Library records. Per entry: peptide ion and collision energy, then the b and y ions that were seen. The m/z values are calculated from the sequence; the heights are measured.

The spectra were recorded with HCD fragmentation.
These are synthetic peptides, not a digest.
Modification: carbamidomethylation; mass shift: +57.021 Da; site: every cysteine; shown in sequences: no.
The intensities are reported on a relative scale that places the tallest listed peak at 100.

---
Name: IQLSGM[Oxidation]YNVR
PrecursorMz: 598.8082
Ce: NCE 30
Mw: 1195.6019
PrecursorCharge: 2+
mass_to_charge: [175.1190, 242.1499, 274.1874, 349.6682, 355.2340, 378.1789, 388.2303, 421.6949, 442.2660, 478.2369, 542.2662, 551.2936, 698.3290, 755.3505, 842.3825, 955.4666, 1083.5251]
rel: [8, 94, 3, 1, 9, 1, 5, 5, 1, 4, 3, 10, 3, 21, 66, 100, 4]
ion: ["y1", "b2", "y2", "y5++", "b3", "y6++", "y3", "y7++", "b4", "y8++", "y9++", "y4", "y5", "y6", "y7", "y8", "y9"]

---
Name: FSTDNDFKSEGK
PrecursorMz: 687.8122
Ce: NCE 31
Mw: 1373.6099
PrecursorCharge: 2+
mass_to_charge: [147.1128, 204.1343, 235.1077, 333.1768, 420.2089, 451.1823, 462.7247, 520.2382, 548.3038, 570.7620, 614.2780, 695.3723, 810.3992, 924.4421, 1039.4691, 1140.5167, 1171.4902, 1227.5488]
rel: [37, 52, 45, 10, 52, 11, 17, 22, 26, 100, 89, 37, 29, 46, 55, 61, 13, 25]
ion: ["y1", "y2", "b2", "y3", "y4", "b4", "y8++", "y9++", "y5", "y10++", "y11++", "y6", "y7", "y8", "y9", "y10", "b10", "y11"]

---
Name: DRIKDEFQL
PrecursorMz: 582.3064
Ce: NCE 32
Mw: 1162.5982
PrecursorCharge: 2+
mass_to_charge: [132.1019, 260.1605, 272.1353, 314.6743, 379.1956, 385.2194, 390.2003, 407.2289, 452.7298, 513.3143, 516.7591, 524.7929, 628.3413, 757.3839, 892.4775, 904.4523, 1032.5109]
rel: [16, 27, 28, 14, 14, 28, 14, 5, 38, 38, 53, 14, 75, 100, 3, 100, 17]
ion: ["y1", "y2", "b2", "b5++", "b6++", "b3", "y6++", "y3", "b7++", "b4", "b8++", "y8++", "b5", "b6", "y7", "b7", "b8"]